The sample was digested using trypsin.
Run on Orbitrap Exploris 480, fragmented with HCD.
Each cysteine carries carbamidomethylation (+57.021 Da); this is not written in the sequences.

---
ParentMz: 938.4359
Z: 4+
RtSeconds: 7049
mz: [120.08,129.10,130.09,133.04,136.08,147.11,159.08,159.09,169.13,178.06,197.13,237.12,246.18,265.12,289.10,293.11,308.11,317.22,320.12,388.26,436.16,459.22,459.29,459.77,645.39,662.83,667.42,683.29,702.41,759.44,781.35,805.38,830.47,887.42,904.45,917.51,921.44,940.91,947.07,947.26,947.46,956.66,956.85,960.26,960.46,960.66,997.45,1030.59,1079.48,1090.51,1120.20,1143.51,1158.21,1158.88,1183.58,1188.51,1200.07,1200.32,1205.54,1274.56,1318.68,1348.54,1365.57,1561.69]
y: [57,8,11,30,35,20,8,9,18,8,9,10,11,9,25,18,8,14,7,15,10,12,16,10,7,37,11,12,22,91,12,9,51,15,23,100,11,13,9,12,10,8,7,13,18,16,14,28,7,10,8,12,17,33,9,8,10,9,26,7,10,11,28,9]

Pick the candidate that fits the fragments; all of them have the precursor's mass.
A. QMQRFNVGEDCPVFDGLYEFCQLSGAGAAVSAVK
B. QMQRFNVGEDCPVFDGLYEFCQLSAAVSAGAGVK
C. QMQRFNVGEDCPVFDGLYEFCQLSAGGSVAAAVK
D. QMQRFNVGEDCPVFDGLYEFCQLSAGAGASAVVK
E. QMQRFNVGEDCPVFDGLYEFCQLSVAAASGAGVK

Candidate C. The b and y ions that match come to 20 for A, 18 for B, 23 for C, 19 for D and 17 for E.

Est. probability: 99%
Identified fragments: 147.11 [y1 +K]; 246.18 [y2 +V]; 317.22 [y3 +A]; 388.26 [y4 +A]; 459.29 [y5 +A]; 645.39 [y7 +SV]; 702.41 [y8 +G]; 759.44 [y9 +G]; 830.47 [y10 +A]; 917.51 [y11 +S]; 1030.59 [y12 +L]; 1318.68 [y14 +CQ]; 805.38 [b6]; 904.45 [b7 +V]; 1090.51 [b9 +GE]; 1205.54 [b10 +D]; 1365.57 [b11 +C]; 683.29 [b11^2]; 1561.69 [b13 +PV]; 781.35 [b13^2]; 940.91 [b16^2 +FDG]; 997.45 [b17^2 +L]; 1143.51 [b19^2 +YE]; 129.10 [y1-H2O]; 130.09 [y1-NH3]; 887.42 [b7-NH3]; 1188.51 [b10-NH3]; 1348.54 [b11-NH3]; 159.08 [int SA]; 169.13 [int PV-CO]; 197.13 [int PV]; 265.12 [int YE-CO]; 289.10 [int CQ]; 293.11 [int YE]; 308.11 [int FC]; 320.12 [int FDG]; 436.16 [int FCQ]; 459.22 [int PVFD]; 120.08 [imm(F)]; 133.04 [imm(C(cam))]; 136.08 [imm(Y)]